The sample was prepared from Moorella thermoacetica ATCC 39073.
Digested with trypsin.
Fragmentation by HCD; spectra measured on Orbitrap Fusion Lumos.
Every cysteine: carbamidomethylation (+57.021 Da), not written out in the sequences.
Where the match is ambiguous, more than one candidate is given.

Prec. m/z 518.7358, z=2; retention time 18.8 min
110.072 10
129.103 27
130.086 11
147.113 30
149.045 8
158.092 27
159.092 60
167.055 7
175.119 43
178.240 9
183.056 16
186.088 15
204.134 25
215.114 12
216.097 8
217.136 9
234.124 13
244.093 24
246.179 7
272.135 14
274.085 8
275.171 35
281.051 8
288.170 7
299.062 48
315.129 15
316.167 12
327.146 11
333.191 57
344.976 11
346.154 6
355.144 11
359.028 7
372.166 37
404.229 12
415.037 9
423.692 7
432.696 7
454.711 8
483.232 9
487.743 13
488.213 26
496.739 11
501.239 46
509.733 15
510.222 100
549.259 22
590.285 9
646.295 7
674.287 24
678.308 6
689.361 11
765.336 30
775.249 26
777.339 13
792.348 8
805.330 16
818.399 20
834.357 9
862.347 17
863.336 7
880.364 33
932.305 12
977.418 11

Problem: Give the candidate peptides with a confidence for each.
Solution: RDSEWMGR (confidence 99%)

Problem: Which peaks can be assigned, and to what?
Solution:
y1 +R 175.119
y4 +WMG 549.259
y5 +E 678.308
y6 +S 765.336
y7 +D 880.364
b2 +RD 272.135
b4 +SE 488.213
b5 +W 674.287
b6 +M 805.330
b7 +G 862.347
y1-NH3 158.092
y2-NH3 215.114
y3-NH3 346.154
y7-NH3 863.336
a5 646.295
a6 777.339
a7 834.357
precursor-H2O^2+ 509.733
precursor-NH3^2+ 510.222
W immonium 159.092

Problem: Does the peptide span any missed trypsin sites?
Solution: The count is 1, after R1.

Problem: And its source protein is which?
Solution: Protein translocase subunit SecA (secA, Q2RLX5), residues 137 to 144 (not unique: other genes encoding it, 1).

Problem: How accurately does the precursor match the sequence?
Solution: Compared with the calculated m/z (518.7351), the error amounts to +1.4 ppm.